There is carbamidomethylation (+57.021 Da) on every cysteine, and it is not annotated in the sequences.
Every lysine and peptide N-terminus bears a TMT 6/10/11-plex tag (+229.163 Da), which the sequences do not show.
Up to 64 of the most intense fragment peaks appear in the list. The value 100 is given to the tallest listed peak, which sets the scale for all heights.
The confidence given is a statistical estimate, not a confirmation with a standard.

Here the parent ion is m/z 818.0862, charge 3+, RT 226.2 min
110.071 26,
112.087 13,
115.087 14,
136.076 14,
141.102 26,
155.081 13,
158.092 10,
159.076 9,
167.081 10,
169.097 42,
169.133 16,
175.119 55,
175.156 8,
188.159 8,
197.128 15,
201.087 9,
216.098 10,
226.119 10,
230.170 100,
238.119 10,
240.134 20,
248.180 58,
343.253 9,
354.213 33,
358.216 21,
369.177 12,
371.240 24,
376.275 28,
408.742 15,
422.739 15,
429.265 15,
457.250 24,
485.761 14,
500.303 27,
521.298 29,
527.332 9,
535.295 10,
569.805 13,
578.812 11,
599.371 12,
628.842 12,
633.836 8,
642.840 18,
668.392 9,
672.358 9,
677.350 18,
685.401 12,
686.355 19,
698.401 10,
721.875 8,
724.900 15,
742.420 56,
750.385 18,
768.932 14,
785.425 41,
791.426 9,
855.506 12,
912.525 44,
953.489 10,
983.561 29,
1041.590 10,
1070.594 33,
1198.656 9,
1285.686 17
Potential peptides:
1. LTRDES(ph)GVSQSAGLGGTGVPVR (0.99)
Modifications: phosphorylation on S6
Chemical formula: C96[13C]4H172N30[15N]O38P
Calculated monoisotopic mass: 2451.2322 Da
Error: +1.9 ppm
Bond coverage: 14 of 21
Protein: EF-hand domain-containing protein (CHLRE_02g141700v5, A0A2K3E450)
Fragment assignments:
175.119 → y1
371.240 → y3
527.332 → y5
685.401 → y7
742.420 → y8
855.506 → y9
912.525 → y10
983.561 → y11
1070.594 → y12
1198.656 → y13
1285.686 → y14
343.253 → b1
358.216 → b4^2+
422.739 → b5^2+
158.092 → y1-NH3
354.213 → y3-NH3
698.401 → b4-NH3
457.250 → b6-H3PO4^2+
485.761 → b7-H3PO4^2+
535.295 → b8-H3PO4^2+
578.812 → b9-H3PO4^2+
642.840 → b10-H3PO4^2+
686.355 → b11-H3PO4^2+
721.875 → b12-H3PO4^2+
750.385 → b13-H3PO4^2+
785.425 → parent-H3PO4^3+
159.076 → SA internal
169.133 → VP-CO internal
197.128 → VP internal
216.098 → SQ internal
112.087 → imm R-NH3
230.170 → intact tag

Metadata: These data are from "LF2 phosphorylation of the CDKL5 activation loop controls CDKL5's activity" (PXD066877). Sampled organism(s): Chlamydomonas reinhardtii. Sample conditions: method: TMT 6-plex, Q Exactive Plus. Digestion: trypsin. Ion dissociation was performed by HCD.